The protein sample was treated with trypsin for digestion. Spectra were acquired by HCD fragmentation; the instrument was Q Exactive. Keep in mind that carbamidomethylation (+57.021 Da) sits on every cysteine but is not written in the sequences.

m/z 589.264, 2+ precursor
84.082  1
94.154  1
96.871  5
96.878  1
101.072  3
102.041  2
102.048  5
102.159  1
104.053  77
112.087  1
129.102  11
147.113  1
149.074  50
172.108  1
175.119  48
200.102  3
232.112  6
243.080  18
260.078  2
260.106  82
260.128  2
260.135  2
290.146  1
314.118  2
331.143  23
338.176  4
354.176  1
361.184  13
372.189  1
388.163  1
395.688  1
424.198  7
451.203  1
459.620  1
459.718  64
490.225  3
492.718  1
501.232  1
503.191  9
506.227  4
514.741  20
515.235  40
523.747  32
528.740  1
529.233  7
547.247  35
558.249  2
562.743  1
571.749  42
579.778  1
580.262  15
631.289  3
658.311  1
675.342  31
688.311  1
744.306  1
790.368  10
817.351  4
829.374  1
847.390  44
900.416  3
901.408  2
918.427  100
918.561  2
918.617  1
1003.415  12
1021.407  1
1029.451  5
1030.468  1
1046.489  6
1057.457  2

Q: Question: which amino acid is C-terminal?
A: Residue: arginine (R).

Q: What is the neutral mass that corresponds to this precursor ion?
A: 1176.513 Da; that is (m/z − 1.00728) times 2.

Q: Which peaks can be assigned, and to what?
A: 175.119 y1 +R, 290.146 y2 +D, 361.184 y3 +A, 490.225 y4 +E, 547.247 y5 +G, 675.342 y6 +K, 338.176 y6++, 790.368 y7 +D, 395.688 y7++, 847.390 y8 +G, 424.198 y8++, 918.427 y9 +A, 459.718 y9++, 1046.489 y10 +Q, 523.747 y10++, 260.106 b2 +MQ, 331.143 b3 +A, 388.163 b4 +G, 503.191 b5 +D, 631.289 b6 +K, 688.311 b7 +G, 817.351 b8 +E, 1003.415 b10 +AD, 529.233 y5-H2O, 658.311 y6-NH3, 829.374 y8-H2O, 900.416 y9-H2O, 901.408 y9-NH3, 451.203 y9-NH3++, 1029.451 y10-NH3, 514.741 y10-H2O++, 515.235 y10-NH3++, 243.080 b2-NH3, 314.118 b3-NH3, 232.112 a2, 580.262 precursor-H2O++, 172.108 int QA-CO, 200.102 int QA, 372.189 int AGDK, 84.082 immonium K-NH3, 101.072 immonium Q, 104.053 immonium M, 112.087 immonium R-NH3

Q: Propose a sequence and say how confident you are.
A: MQAGDKGEADR (probable)

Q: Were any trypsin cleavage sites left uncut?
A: 1 missed, following K6.

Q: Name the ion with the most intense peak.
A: That peak, m/z 918.427, is y9: the last 9 residues (AGDKGEADR), charge 1+.

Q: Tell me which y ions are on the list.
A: y1, y2, y3, y4, y5, y6, y7, y8, y9 and y10.